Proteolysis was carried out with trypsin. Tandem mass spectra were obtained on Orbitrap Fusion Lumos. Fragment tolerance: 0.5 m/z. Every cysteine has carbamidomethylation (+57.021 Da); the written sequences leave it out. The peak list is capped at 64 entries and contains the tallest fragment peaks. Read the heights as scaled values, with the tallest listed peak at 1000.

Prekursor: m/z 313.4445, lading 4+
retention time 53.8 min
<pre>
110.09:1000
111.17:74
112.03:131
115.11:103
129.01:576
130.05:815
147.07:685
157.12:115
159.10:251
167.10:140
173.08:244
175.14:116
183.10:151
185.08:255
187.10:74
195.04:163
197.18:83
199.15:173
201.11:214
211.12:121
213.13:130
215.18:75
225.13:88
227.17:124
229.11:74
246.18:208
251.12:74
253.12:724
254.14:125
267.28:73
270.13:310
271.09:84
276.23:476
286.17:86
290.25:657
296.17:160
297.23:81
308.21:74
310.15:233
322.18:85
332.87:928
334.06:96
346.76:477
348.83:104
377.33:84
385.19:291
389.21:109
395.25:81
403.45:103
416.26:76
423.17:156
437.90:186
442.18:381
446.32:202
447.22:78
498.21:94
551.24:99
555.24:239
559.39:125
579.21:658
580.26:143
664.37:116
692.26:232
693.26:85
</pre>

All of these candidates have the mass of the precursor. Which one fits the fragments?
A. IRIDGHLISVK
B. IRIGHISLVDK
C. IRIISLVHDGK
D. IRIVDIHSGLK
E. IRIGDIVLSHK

Answer A: IRIDGHLISVK. Per candidate, the matched b and y ions number 15 for A, 6 for B, 6 for C, 6 for D and 7 for E.

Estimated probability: 99%
Explained peaks: imm(H) (110.09) | y3 (332.87) | b2-17 (253.12) | y1 (147.07) | y8^3+ (290.25) | y1-18 (129.01) | b6^2+ (346.76) | b2 (270.13) | b5 (555.24) | b6 (692.26) | y2 (246.18) | y4 (446.32) | y5 (559.39) | y6^2+ (348.83) | b7^2+ (403.45) | b4 (498.21) | b6 iso1 (693.26) | y7^2+ (377.33) | y4 iso1 (447.22) | y2-17 (229.11)